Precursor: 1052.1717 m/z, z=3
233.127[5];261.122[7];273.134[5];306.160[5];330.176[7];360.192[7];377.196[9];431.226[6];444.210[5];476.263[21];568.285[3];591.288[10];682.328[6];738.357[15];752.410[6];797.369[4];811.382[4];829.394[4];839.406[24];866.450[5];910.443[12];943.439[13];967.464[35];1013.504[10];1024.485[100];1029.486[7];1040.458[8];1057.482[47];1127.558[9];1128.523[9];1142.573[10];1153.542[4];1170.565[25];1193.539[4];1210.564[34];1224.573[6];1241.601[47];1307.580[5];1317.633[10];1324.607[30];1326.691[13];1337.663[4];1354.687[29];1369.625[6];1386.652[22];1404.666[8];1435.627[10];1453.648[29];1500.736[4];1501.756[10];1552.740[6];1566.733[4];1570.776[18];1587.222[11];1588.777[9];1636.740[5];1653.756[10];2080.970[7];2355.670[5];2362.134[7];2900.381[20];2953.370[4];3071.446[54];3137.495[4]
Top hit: IAPYVAHNFNNLFSIENWGGATFDVAMR
Assignment confidence: 0.99
Molecular formula: C145H208N38O40S; Share of listed intensity explained: 64%; Backbone bonds with an ion: 19 of 27; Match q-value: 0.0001; Protein: Pyruvate carboxylase, mitochondrial (Pc, P52873); Location: 590-617; Observed mass: 3153.493 Da; Order not fixed by the main ion series: I1-H7, F9-N10, M27-R28
Peak labels:
233.127 → int(PY-28)
261.122 → int(PY)
306.160 → y2
360.192 → int(PYV)
377.196 → y3
431.226 → int(APYV)
444.210 → int(SIEN)
476.263 → y4
568.285 → int(PYVAH)
591.288 → y5
682.328 → int(PYVAHN)
738.357 → y6
752.410 → b7
839.406 → y7
866.450 → b8
910.443 → y8
967.464 → y9
1024.485 → y10
1127.558 → b10
1193.539 → y11-17
1210.564 → y11
1224.573 → b11-17
1241.601 → b11
1307.580 → y12-17
1324.607 → y12
1326.691 → a12
1337.663 → b12-17
1354.687 → b12
1435.627 → y13-18
1453.648 → y13
1501.756 → b13
1566.733 → y14
1570.776 → b14-18
1588.777 → b14
1636.740 → y15-17
1653.756 → y15
2953.370 → y26-17

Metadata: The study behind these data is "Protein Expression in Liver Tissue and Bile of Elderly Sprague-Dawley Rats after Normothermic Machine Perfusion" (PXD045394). The sample was prepared from Rattus norvegicus. Recorded for this sample: strain: Sprague-Dawley; material: liver tissue. Enzyme: trypsin. MS/MS acquired on impact II.